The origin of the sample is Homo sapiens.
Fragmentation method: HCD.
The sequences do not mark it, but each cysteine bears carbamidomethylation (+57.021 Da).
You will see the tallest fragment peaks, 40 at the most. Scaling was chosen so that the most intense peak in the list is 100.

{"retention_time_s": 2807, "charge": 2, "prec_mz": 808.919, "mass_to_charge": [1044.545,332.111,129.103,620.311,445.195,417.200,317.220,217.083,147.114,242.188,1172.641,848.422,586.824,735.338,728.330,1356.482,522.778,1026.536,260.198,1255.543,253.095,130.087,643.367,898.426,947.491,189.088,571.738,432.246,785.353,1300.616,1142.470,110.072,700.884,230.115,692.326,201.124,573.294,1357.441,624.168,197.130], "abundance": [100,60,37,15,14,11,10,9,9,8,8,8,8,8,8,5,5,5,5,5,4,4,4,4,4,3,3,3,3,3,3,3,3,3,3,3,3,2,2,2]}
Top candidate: SEDLKPVIDGMDGIK (confidence 0.99)
Mods: none; Formula: C69H117N17O25S; Monoisotopic mass: 1615.8127 Da; Explained intensity: 87%; Source protein: Protein kinase C zeta type (PRKCZ, Q05513); Protein's organism: Homo sapiens; Residues the ladder does not order: S1-E2, G10-M11
Peak assignments: 147.114 y1; 260.198 y2; 317.220 y3; 432.246 y4; 620.311 y6; 735.338 y7; 848.422 y8; 947.491 y9; 1044.545 y10; 522.778 y10(2+); 1172.641 y11; 586.824 y11(2+); 643.367 y12(2+); 700.884 y13(2+); 217.083 b2; 332.111 b3; 445.195 b4; 573.294 b5; 1300.616 b12; 129.103 y1-H2O; 130.087 y1-NH3; 242.188 y2-H2O; 1026.536 y10-H2O; 189.088 a2; 417.200 a4; 197.130 int. PV